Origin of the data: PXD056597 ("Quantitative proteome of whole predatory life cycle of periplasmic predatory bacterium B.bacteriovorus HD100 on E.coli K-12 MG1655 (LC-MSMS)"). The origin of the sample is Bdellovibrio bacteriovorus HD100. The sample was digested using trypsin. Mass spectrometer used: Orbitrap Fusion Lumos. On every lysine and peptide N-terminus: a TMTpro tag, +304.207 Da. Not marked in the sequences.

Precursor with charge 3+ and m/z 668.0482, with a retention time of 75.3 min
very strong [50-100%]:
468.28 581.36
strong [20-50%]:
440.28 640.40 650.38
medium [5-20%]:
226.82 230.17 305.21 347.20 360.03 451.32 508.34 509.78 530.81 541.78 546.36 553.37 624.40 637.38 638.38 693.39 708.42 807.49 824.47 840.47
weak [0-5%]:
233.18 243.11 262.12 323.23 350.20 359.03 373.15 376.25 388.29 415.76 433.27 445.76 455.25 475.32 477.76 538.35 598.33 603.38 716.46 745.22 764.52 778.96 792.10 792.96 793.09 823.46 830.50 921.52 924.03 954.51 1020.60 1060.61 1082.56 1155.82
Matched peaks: 305.21 -> tag ion, 376.25 -> b1, 433.27 -> b2, 451.32 -> y1, 508.34 -> y2, 546.36 -> b3, 637.38 -> y3, 693.39 -> b4, 708.42 -> y4, 807.49 -> y5, 840.47 -> b5, 954.51 -> b6, 1082.56 -> b7
Sequence: AGLM(ox)FNQLVAEGK 0.99
Modified residues: oxidation on M4 | Molecular formula: C77[13C]14H150N18[15N]4O25S | Theoretical neutral mass: 2001.1214 Da | Precursor mass error: +0.7 ppm | Bonds covered: 12 of 12 | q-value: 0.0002 | Source protein: Urocanate hydratase (hutU, Q6MJM2) | Species: Bdellovibrio bacteriovorus